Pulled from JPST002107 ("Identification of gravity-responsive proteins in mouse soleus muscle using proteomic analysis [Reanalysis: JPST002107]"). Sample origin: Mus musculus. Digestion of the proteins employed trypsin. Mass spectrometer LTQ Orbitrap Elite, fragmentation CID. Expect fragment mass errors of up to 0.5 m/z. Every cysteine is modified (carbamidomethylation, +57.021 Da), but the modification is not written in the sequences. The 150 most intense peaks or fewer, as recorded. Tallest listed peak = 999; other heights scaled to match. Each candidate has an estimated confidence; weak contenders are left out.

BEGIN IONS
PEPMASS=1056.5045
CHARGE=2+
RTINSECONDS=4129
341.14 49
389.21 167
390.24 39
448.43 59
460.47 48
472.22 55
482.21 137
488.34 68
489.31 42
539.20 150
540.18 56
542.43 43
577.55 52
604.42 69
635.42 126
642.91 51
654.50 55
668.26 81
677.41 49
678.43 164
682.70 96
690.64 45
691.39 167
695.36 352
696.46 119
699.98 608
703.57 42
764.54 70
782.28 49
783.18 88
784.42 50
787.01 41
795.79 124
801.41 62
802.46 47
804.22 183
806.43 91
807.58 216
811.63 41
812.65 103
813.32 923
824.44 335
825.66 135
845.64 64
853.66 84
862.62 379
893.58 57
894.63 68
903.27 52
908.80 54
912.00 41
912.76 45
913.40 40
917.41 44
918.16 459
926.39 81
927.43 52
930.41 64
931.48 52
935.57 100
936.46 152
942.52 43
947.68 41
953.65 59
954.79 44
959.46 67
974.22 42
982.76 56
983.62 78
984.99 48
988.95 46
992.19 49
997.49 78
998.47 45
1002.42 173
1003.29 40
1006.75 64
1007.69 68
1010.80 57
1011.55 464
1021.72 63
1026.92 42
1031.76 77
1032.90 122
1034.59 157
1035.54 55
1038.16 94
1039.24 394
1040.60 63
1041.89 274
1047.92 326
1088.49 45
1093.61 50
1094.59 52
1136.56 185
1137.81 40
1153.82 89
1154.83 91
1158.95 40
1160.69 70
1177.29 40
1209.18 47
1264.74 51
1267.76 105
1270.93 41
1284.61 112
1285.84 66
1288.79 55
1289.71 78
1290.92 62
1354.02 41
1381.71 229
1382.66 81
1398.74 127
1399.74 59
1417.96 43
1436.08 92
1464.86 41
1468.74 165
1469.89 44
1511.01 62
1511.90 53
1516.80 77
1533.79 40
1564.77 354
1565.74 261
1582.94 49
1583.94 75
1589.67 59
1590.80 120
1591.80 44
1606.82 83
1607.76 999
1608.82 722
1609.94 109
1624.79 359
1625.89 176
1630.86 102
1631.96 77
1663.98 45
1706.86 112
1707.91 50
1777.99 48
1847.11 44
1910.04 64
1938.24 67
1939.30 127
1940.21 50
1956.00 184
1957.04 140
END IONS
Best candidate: FIQVPENMSIEEGRFCR (0.99)
Mods: only the fixed ones; Chemical formula: C91H142N26O28S2; Precursor mass error: +0.8 ppm; Cleavages seen: 11 of 16; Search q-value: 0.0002
Peaks accounted for:
- y3, 482.21
- y5, 695.36
- y6, 824.44
- y7, 953.65
- y9, 1153.82
- y10, 1284.61
- y11, 1398.74
- y11^2, 699.98
- y13, 1624.79
- y13^2, 813.32
- y14^2, 862.62
- y15^2, 926.39
- b3, 389.21
- b4, 488.34
- b8, 959.46
- b11, 1288.79
- b14, 1630.86
- b15, 1777.99
- y5-H2O, 677.41
- y5-NH3, 678.43
- y6-H2O, 806.43
- y7-H2O, 935.57
- y7-NH3, 936.46
- y9-NH3, 1136.56
- y11-NH3, 1381.71
- y13-H2O, 1606.82
- y13-NH3, 1607.76
- y14-NH3, 1706.86
- y14-H2O^2, 853.66
- b8-NH3, 942.52
- a4, 460.47
- precursor-H2O^2, 1047.92
- b3+i, 390.24
- y7+i, 954.79
- y11-NH3+i, 1382.66
- y13-NH3+i, 1608.82
- y13+i, 1625.89
- b14+i, 1631.96
- y14-NH3+i, 1707.91